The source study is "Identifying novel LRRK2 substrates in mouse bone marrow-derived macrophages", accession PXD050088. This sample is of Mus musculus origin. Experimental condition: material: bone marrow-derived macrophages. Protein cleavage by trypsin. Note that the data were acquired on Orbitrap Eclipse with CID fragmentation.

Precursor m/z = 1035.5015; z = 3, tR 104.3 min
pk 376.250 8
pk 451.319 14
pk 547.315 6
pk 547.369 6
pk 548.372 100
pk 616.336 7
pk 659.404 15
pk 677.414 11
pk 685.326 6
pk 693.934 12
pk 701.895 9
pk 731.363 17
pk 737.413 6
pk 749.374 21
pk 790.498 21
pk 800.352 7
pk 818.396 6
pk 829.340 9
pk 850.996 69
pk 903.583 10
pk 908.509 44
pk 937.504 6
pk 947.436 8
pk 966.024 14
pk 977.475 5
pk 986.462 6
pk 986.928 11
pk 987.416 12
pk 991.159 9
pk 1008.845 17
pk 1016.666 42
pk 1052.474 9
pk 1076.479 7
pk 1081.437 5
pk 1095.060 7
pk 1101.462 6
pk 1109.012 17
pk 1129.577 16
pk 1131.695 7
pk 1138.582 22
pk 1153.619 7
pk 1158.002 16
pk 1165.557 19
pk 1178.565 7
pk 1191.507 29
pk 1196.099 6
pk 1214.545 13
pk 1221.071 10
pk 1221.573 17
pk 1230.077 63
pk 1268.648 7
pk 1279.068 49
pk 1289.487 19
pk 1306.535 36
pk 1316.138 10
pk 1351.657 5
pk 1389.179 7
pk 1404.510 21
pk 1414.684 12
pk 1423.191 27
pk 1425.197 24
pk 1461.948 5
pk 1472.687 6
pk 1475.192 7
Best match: (tmtpro)-AGNSDS(ph)EEDDANERVDLILEPK(tmtpro) - fair / (tmtpro)-AGNS(ph)DSEEDDANERVDLILEPK(tmtpro) - speculative
These differ only in where the modification sits.
Annotated peaks under the best match: 451.319 -> y1 +K(tmtpro); 548.372 -> y2 +P; 677.414 -> y3 +E; 790.498 -> y4 +L; 903.583 -> y5 +I; 1016.666 -> y6 +L; 1131.695 -> y7 +D; 693.934 -> y9^2+ +RV; 850.996 -> y12^2+ +ANE; 908.509 -> y13^2+ +D; 966.024 -> y14^2+ +D; 1095.060 -> y16^2+ +EE; 1178.565 -> y17^2+ +S(ph); 376.250 -> b1 +(tmtpro)-A; 547.315 -> b3 +GN; 749.374 -> b5 +SD; 1289.487 -> b9; 1404.510 -> b10 +D; 1101.462 -> b17^2+; 1158.002 -> b18^2+ +I; 1214.545 -> b19^2+ +L; 1279.068 -> b20^2+ +E; 659.404 -> y3-H2O; 1129.577 -> y17-H3PO4^2+; 1316.138 -> y21-H3PO4^2+; 616.336 -> b4-H2O; 731.363 -> b5-H2O; 818.396 -> b6-H3PO4; 947.436 -> b7-H3PO4; 1076.479 -> b8-H3PO4; 1191.507 -> b9-H3PO4; 1306.535 -> b10-H3PO4; 1052.474 -> b17-H3PO4^2+; 1109.012 -> b18-H3PO4^2+; 1165.557 -> b19-H3PO4^2+; 1230.077 -> b20-H3PO4^2+